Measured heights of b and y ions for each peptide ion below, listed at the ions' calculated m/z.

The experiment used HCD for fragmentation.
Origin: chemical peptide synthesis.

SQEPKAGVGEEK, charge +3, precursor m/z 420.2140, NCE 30
-----
147.113 = 49 <y1>
216.098 = 97 <b2>
276.155 = 40 <y2>
345.140 = 11 <b3>
405.198 = 3 <y3>
409.224 = 30 <y8++>
457.751 = 100 <y9++>
462.219 = 78 <y4>
522.272 = 3 <y10++>
561.288 = 17 <y5>
618.309 = 52 <y6>
689.346 = 89 <y7>
817.441 = 25 <y8>
914.494 = 5 <y9>
-----

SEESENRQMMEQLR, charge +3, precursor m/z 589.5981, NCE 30
-----
175.119 = 3 <y1>
217.082 = 29 <b2>
346.124 = 3 <b3>
416.262 = 3 <y3>
545.304 = 6 <y4>
603.298 = 14 <y9++>
667.819 = 8 <y10++>
676.345 = 8 <y5>
711.335 = 48 <y11++>
775.856 = 100 <y12++>
807.385 = 4 <y6>
840.377 = 6 <y13++>
935.444 = 2 <y7>
960.402 = 2 <b8>
-----

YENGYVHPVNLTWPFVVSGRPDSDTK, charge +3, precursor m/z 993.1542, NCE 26
-----
147.113 = 22 <y1>
248.160 = 100 <y2>
293.113 = 11 <b2>
450.219 = 33 <y4>
464.178 = 11 <b4>
694.336 = 11 <b12++>
702.859 = 89 <y13++>
787.375 = 11 <b13++>
795.899 = 33 <y14++>
863.368 = 78 <b7>
875.422 = 11 <y8>
962.454 = 44 <y9>
1058.047 = 100 <y19++>
1061.522 = 44 <y10>
1126.577 = 56 <y20++>
1160.591 = 22 <y11>
1176.111 = 22 <y21++>
1264.621 = 22 <b22++>
1286.616 = 11 <b11>
1365.651 = 89 <b24++>
1387.664 = 22 <b12>
1404.712 = 89 <y13>
1573.743 = 33 <b13>
1590.791 = 11 <y14>
-----

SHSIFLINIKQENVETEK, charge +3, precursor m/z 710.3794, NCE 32
-----
147.113 = 18 <y1>
225.098 = 100 <b2>
276.155 = 5 <y2>
312.130 = 21 <b3>
377.203 = 18 <y3>
399.729 = 3 <b7++>
425.214 = 4 <b4>
506.246 = 8 <y4>
552.780 = 11 <y9++>
572.283 = 11 <b5>
605.314 = 3 <y5>
666.344 = 7 <y11++>
685.367 = 23 <b6>
719.357 = 8 <y6>
722.886 = 8 <y12++>
779.428 = 14 <y13++>
798.451 = 18 <b7>
848.400 = 16 <y7>
852.962 = 21 <y14++>
909.504 = 18 <y15++>
912.494 = 16 <b8>
953.020 = 58 <y16++>
976.458 = 36 <y8>
1025.578 = 7 <b9>
1104.553 = 25 <y9>
1217.637 = 7 <y10>
1331.680 = 10 <y11>
-----

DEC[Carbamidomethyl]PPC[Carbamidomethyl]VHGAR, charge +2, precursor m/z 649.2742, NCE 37
-----
175.119 = 68 <y1>
245.077 = 36 <b2>
303.178 = 17 <y3>
398.698 = 42 <y7++>
405.107 = 10 <b3>
440.236 = 19 <y4>
447.224 = 76 <y8++>
527.240 = 7 <y9++>
539.305 = 14 <y5>
699.336 = 10 <y6>
796.388 = 70 <y7>
893.441 = 100 <y8>
1053.472 = 6 <y9>
-----

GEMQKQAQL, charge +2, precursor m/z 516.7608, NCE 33
-----
132.102 = 41 <y1>
187.071 = 100 <b2>
260.160 = 15 <y2>
318.112 = 16 <b3>
331.198 = 3 <y3>
351.666 = 5 <b6++>
387.184 = 16 <b7++>
423.729 = 9 <y7++>
446.170 = 14 <b4>
451.213 = 2 <b8++>
459.256 = 7 <y4>
574.265 = 10 <b5>
702.324 = 34 <b6>
715.410 = 27 <y6>
773.361 = 49 <b7>
846.450 = 25 <y7>
901.420 = 15 <b8>
-----